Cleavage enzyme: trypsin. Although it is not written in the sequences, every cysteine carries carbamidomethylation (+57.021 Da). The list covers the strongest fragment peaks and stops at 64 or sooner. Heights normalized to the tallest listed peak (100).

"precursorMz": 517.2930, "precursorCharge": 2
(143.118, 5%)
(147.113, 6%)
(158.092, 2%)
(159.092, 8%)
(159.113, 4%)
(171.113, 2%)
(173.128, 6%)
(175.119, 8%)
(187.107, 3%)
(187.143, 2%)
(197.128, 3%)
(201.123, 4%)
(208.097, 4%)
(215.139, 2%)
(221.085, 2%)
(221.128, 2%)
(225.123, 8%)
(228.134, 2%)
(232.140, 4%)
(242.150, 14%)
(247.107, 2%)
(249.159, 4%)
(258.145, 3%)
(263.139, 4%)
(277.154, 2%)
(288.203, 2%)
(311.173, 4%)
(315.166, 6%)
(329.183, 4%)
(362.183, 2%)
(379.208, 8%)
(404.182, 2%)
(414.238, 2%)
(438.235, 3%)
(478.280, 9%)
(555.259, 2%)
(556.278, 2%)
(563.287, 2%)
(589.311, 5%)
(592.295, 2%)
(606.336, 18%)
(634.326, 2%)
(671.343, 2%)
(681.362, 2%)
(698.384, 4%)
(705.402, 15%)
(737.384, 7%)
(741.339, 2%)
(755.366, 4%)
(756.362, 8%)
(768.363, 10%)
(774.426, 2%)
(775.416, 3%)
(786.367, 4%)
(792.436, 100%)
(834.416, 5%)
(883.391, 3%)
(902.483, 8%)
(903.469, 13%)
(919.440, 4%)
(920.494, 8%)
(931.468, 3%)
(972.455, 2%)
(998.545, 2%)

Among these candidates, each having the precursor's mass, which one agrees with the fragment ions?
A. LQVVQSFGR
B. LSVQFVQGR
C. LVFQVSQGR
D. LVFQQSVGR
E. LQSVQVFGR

It's E: LQSVQVFGR.

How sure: 0.99
Fragment assignments: y1 at 175.119; y2 at 232.140; y3 at 379.208; y4 at 478.280; y5 at 606.336; y6 at 705.402; y7 at 792.436; y8 at 920.494; b2 at 242.150; b3 at 329.183; y1-NH3 at 158.092; y3-NH3 at 362.183; y5-NH3 at 589.311; y7-H2O at 774.426; y7-NH3 at 775.416; y8-H2O at 902.483; y8-NH3 at 903.469; b2-NH3 at 225.123; b3-H2O at 311.173; int(SV-CO) at 159.113; int(SV) at 187.107; int(VQ) at 228.134; int(QSV) at 315.166